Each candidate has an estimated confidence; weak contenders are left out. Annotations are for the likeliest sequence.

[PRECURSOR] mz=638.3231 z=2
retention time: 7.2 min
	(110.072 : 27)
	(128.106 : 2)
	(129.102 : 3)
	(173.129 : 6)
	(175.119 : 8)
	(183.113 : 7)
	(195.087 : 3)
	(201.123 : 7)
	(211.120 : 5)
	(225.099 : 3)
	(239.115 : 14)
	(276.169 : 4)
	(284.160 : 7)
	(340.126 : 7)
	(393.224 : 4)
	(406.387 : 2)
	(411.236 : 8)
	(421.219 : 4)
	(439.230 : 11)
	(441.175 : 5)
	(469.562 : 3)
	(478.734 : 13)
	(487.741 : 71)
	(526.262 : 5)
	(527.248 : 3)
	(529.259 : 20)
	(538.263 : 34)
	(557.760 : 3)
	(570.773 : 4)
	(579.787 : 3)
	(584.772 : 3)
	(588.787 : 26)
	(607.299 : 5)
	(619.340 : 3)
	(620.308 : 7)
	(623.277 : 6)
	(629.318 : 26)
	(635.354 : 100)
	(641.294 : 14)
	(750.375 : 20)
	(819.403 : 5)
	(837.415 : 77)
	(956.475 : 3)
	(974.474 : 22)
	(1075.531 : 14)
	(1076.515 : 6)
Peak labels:
110.072 immonium H
173.129 a2
175.119 y1
183.113 b2-H2O
201.123 b2
211.120 int(TH-CO)
225.099 int(HS)
239.115 int(TH)
276.169 y2
284.160 b3-H2O
340.126 int(HSD)
411.236 a4
421.219 b4-H2O
439.230 b4
441.175 int(THSD)
478.734 y8-H2O++
487.741 y8++
526.262 b5
529.259 y9-H2O++
538.263 y9++
579.787 y10-H2O++
588.787 y10++
623.277 b6-H2O
629.318 precursor-H2O++
635.354 y5
641.294 b6
750.375 y6
819.403 b8-H2O
837.415 b8
956.475 y8-H2O
974.474 y8
1075.531 y9
Proposed sequence: VTTHSDPVYTR (high)
PTMs: none
Theoretical neutral mass: 1274.6255 Da
Explained intensity: 92%
Cleavages seen: 9 of 10
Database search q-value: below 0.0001
Neutral mass: 1274.632 Da
Order taken from the database: P7-V8

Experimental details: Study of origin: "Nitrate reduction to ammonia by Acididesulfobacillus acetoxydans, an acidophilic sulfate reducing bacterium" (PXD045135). The sample was taken from Acididesulfobacillus acetoxydans. Recorded for this sample: strain: DSM 29876; material: cells; medium: anoxic basal medium with glycerol and yeast extract; time: mid-exponential phase; treatment: sulfate as electron acceptor (20 mM sulfate). The proteins had been digested by trypsin. Setup: Orbitrap Exploris 480, HCD.